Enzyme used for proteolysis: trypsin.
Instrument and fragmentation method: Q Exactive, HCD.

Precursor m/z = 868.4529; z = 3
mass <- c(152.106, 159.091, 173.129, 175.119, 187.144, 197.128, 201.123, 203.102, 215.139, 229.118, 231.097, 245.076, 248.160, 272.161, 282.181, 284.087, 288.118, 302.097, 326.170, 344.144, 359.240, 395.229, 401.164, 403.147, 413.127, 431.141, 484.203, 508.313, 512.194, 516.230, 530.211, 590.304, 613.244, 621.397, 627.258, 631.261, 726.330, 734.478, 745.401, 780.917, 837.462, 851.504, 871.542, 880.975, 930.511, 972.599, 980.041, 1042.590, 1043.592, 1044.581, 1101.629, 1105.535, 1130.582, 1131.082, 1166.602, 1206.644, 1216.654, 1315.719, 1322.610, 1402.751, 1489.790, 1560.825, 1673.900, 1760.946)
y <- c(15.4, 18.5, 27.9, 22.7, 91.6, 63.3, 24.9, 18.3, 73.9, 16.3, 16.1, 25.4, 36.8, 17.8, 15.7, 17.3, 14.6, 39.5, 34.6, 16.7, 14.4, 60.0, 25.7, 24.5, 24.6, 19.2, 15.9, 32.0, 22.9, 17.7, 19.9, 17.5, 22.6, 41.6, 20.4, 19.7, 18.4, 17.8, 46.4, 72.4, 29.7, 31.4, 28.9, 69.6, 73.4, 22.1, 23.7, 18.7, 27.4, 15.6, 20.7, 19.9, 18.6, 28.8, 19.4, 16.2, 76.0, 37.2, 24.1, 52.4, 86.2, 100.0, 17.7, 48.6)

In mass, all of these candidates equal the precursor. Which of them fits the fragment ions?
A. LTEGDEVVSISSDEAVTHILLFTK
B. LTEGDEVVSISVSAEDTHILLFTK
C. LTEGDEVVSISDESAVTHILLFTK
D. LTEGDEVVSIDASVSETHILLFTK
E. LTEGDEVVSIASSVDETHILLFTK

Option: E; peptide: LTEGDEVVSIASSVDETHILLFTK. Count of matched b and y ions: 19 for A, 20 for B, 19 for C, 20 for D and 24 for E.

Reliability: confident
Peak annotations: 1560.83 = y14; 187.14 = a2; 1489.79 = y13; 1216.65 = y10; 215.14 = b2; 930.51 = y17++; 780.92 = y14++; 880.98 = y16++; 197.13 = b2-H2O; 395.23 = y3; 1402.75 = y12; 1760.95 = y16; 745.40 = y13++; 621.40 = y5; 302.10 = int(EGD); 1315.72 = y11; 248.16 = y2; 326.17 = b3-H2O; 508.31 = y4; 837.46 = y15++; 871.54 = y7; 1131.08 = y21++ isotope; 173.13 = int(SI-CO); 401.16 = int(GDEV); 245.08 = int(DE); 201.12 = int(SI); 403.15 = int(TEGD); 980.04 = y18++; 972.60 = y8; 1101.63 = y9; 627.26 = b6-H2O; 431.14 = int(EGDE); 1130.58 = y21++; 726.33 = b7-H2O; 203.10 = int(TE-CO); 272.16 = int(SIA); 734.48 = y6; 1673.90 = y15; 516.23 = b5; 284.09 = int(EGD-H2O); 344.14 = int(DEV); 229.12 = int(EV); 231.10 = int(TE); 288.12 = int(TEG)